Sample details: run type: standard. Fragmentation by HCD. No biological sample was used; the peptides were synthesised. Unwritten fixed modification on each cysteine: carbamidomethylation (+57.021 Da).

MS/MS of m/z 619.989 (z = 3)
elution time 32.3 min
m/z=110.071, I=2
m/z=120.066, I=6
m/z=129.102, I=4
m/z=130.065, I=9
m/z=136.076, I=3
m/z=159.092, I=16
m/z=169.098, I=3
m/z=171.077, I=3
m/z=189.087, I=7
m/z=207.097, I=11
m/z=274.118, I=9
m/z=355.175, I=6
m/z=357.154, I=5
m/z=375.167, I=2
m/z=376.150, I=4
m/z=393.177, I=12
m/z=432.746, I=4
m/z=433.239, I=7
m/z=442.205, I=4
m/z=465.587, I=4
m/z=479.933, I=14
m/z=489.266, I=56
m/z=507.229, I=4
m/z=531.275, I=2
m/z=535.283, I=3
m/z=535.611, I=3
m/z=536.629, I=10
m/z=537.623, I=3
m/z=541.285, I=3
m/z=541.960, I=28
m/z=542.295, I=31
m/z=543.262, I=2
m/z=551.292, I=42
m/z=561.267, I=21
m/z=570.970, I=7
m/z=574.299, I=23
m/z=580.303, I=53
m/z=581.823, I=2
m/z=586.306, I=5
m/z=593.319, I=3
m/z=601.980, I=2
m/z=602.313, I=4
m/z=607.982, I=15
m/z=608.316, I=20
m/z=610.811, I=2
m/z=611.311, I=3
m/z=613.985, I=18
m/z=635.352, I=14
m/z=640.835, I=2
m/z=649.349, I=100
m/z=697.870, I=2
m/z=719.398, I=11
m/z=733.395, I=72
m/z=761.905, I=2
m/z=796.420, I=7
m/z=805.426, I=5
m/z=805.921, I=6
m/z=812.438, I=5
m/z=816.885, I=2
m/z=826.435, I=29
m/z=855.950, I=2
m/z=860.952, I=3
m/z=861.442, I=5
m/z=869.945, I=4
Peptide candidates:
- FRLQYRPAQHPAWST (confidence 0.99)
Modified residues: none; Intensity explained: 46%; Backbone bonds with an ion: 7 of 14; Neutral mass: 1856.945 Da; Order taken from the database: R2-R6, P7-H10
Annotated peaks: {"120.066": "y1+ +T", "207.097": "y2+ +S", "393.177": "y3+ +W", "561.267": "y5+ +PA", "855.950": "y14++", "570.970": "y14+++", "432.746": "b6++", "649.349": "b10++", "697.870": "b11++ +P", "733.395": "b12++ +A", "826.435": "b13++ +W", "869.945": "b14++ +S", "189.087": "y2-H2O+", "375.167": "y3-H2O+", "543.262": "y5-H2O+", "640.835": "b10-NH3++", "860.952": "b14-H2O++", "861.442": "b14-NH3++", "613.985": "precursor-H2O+++", "169.098": "internal PA", "274.118": "internal WS", "355.175": "internal PAW", "442.205": "internal PAWS", "110.071": "H immonium", "136.076": "Y immonium", "159.092": "W immonium"}